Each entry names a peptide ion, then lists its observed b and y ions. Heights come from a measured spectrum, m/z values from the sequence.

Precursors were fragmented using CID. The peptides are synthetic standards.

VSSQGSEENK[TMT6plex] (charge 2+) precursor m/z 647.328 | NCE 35
187.11	2	b2
376.28	33	y1
402.20	8	b4
418.22	2	y5 2+
446.73	2	y6 2+
459.22	5	b5
490.32	54	y2
510.76	23	y7 2+
546.25	18	b6
554.28	100	y8 2+
597.79	24	y9 2+
619.36	60	y3
675.29	7	b7
748.40	35	y4
804.34	10	b8
835.44	25	y5
892.46	57	y6
918.38	10	b9
1020.52	2	y7
1107.55	2	y8

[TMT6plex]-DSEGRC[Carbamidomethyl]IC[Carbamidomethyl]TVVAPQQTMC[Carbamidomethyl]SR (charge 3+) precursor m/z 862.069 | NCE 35
345.20	17	b1
387.70	6	b5 2+
504.22	11	y8 2+
524.26	3	b7 2+
553.22	6	y4
561.27	11	b3
604.27	9	b8 2+
618.29	3	b4
654.27	31	y5
704.33	69	b10 2+
753.87	94	b11 2+
769.35	3	y13 2+
774.39	9	b5
782.33	20	y6
789.38	89	b12 2+
825.89	14	y14 2+
837.91	9	b13 2+
901.94	6	b14 2+
910.39	9	y7
965.97	6	b15 2+
1007.44	100	y8
1012.47	37	y17 2+
1016.49	6	b16 2+
1076.99	6	y18 2+
1078.48	46	y9
1082.01	6	b17 2+
1120.51	37	y19 2+
1162.03	3	b18 2+
1177.55	34	y10
1205.54	14	b19 2+
1276.61	6	y11
1377.66	6	y12
1407.66	6	b10
1506.72	6	b11
1577.76	11	b12

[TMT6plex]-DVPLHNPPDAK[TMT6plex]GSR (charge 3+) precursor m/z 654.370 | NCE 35
262.15	1	y2
319.17	1	y3
338.72	1	y4 2+
345.20	68	b1
374.24	100	y5 2+
396.23	33	b5 2+
431.75	14	y6 2+
444.27	65	b2
453.26	58	b6 2+
480.28	12	y7 2+
501.78	5	b7 2+
528.80	96	y8 2+
541.32	40	b3
550.31	1	b8 2+
585.83	51	y9 2+
607.82	8	b9 2+
643.34	13	b10 2+
676.43	4	y4
710.90	3	y11 2+
747.47	26	y5
759.42	70	y12 2+
791.46	29	b5
808.96	35	y13 2+
821.97	6	b11 2+
850.48	5	b12 2+
862.49	11	y6
894.00	34	b13 2+
905.50	61	b6
959.55	22	y7
1056.60	81	y8
1170.64	13	y9
1214.64	21	b9
1307.70	2	y10

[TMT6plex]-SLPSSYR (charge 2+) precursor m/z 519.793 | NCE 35
175.12	36	y1
305.15	1	y5 2+
317.20	45	b1
338.18	8	y2
425.21	8	y3
430.29	80	b2
512.25	5	y4
527.34	2	b3
609.30	84	y5
614.37	40	b4
701.40	100	b5
722.38	35	y6
864.47	58	b6

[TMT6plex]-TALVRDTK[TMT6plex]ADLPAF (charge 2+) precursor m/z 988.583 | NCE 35
672.42	3	b8 2+
707.94	3	b9 2+
765.46	100	b10 2+
770.51	1	b5
822.00	22	b11 2+
823.48	3	y13 2+
870.52	4	b12 2+
885.54	10	b6
906.04	8	b13 2+
1091.63	5	y8
1529.91	3	b10
1642.99	2	b11